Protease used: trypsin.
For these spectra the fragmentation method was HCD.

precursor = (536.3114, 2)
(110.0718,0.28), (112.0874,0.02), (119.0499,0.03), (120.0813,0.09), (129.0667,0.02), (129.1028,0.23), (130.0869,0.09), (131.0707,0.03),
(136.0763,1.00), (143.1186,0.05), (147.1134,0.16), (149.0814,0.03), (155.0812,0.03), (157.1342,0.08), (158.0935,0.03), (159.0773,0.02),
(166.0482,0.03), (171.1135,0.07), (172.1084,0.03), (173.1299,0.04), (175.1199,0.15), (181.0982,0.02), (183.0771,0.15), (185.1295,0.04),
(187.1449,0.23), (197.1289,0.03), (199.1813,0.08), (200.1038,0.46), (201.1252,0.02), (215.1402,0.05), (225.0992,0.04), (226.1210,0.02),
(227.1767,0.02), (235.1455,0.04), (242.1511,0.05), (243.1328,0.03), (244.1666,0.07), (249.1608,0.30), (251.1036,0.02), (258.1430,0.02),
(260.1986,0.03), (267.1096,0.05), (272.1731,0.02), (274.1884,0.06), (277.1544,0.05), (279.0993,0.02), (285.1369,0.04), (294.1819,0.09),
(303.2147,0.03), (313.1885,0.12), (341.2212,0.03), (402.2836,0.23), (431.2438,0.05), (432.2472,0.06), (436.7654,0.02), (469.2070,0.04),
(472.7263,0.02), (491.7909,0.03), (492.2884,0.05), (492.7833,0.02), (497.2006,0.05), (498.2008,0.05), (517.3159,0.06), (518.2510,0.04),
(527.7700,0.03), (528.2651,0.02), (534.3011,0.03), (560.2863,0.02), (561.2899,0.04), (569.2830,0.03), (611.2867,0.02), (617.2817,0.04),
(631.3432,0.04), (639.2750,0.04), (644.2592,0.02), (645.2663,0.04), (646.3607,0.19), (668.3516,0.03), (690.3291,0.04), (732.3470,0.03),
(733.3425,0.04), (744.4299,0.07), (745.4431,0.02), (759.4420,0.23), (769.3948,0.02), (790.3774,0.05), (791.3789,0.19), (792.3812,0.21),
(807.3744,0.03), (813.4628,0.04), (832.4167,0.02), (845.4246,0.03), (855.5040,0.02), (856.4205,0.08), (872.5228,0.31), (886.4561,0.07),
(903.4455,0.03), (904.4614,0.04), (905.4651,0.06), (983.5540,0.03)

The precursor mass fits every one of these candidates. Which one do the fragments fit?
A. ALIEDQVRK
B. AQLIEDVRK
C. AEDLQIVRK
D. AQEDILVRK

B, peptide AQLIEDVRK. Ion types: b and y; matched: 5 for A, 10 for B, 4 for C and 7 for D.

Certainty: 0.99
Fragment matches: 200.10 [b2] | 872.52 [y7] | 402.28 [y3] | 759.44 [y6] | 129.10 [y1-H2O] | 646.36 [y5] | 147.11 [y1] | 183.08 [b2-NH3] | 313.19 [b3] | 130.09 [y1-NH3] | 517.32 [y4] | 303.21 [y2] | 491.79 [y8-H2O(2+)] | 983.55 [y8-NH3] | 172.11 [a2] | 436.77 [y7(2+)] | 855.50 [y7-NH3] | 112.09 [immonium R-NH3]
Probably co-isolated: VAAVVEDDGAK (2+), giving 171.11 [b2] | 242.15 [b3] | 341.22 [b4] | 733.34 [y7] | 903.45 [y9]